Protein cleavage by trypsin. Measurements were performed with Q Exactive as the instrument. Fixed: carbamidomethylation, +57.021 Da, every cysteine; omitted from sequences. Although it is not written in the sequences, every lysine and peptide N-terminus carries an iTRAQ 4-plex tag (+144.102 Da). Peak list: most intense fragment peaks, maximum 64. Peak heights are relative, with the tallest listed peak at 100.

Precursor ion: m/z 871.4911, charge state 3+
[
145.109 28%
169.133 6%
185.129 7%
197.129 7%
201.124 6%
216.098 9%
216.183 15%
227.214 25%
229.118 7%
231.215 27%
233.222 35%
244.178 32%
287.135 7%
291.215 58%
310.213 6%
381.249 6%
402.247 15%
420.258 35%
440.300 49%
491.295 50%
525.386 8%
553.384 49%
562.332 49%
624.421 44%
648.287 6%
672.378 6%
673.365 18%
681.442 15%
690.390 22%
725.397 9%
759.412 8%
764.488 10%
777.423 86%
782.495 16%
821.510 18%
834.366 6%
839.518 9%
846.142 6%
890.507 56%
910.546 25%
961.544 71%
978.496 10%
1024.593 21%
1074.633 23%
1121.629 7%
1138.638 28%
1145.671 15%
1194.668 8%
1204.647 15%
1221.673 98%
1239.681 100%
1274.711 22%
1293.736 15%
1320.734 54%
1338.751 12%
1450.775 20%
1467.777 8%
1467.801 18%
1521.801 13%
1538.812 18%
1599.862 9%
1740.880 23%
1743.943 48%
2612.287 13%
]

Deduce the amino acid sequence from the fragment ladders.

The 3+ precursor ion, m/z 871.4911, has neutral mass 2611.451 Da.

y series read C-terminus first; origin at water plus a proton (19.018):
y1 291.215: +272.197 = K(+144.10)
y2 420.258: +129.043 = E
y3 491.295: +71.037 = A
y4 562.332: +71.037 = A
y5 690.390: +128.058 = Q
y6 777.423: +87.033 = S
y7 890.507: +113.084 = L/I
y8 961.544: +71.037 = A
y9 1074.633: +113.089 = L/I
y10 1145.671: +71.038 = A
y11 1274.711: +129.040 = E
MH+ minus the last y ion: 1337.75 = an unread stretch

With a proton (1.007) as the starting point, the b ladder from the N-terminus reads:
b1 244.178: +243.171 = V with the terminal +144.10
b3 440.300: +196.122 = a gap (could be P + V, in either order)
b4 553.384: +113.084 = L/I
b5 624.421: +71.037 = A
b6 681.442: +57.021 = G
b7 782.495: +101.053 = T
b8 839.518: +57.023 = G
b9 910.546: +71.028 = A
b10 1024.593: +114.047 = N
b11 1138.638: +114.045 = N
b12 1239.681: +101.043 = T
b13 1338.751: +99.070 = V
b14 1467.801: +129.050 = E

Reading, N- to C-terminus: V[196.122]LAGTGANNTVEALALSQAAEK (unresolved stretches are given as masses). I and L are not distinguished.

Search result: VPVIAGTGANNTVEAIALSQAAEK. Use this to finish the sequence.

196.122: PV, 196.121 by calculation
Total: 2611.442 Da calculated, 2611.451 Da from the precursor.

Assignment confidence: 0.99
Fragment ions:
mz,ion
145.109,cleaved tag
169.133,internal PV-28
185.129,internal IA
197.129,internal PV
201.124,internal TV
216.098,internal NT
216.183,a(1)
229.118,internal VE
244.178,b(1)
287.135,internal SQA
291.215,y(1)
310.213,internal PVI
381.249,internal PVIA
402.247,y(2)-18
420.258,y(2)
440.300,b(3)
491.295,y(3)
525.386,a(4)
553.384,b(4)
562.332,y(4)
624.421,b(5)
672.378,y(5)-18
673.365,y(5)-17
681.442,b(6)
690.390,y(5)
759.412,y(6)-18
777.423,y(6)
782.495,b(7)
839.518,b(8)
890.507,y(7)
910.546,b(9)
961.544,y(8)
1024.593,b(10)
1074.633,y(9)
1138.638,b(11)
1145.671,y(10)
1221.673,b(12)-18
1239.681,b(12)
1274.711,y(11)
1320.734,b(13)-18
1338.751,b(13)
1450.775,b(14)-17
1467.801,b(14)
1521.801,b(15)-17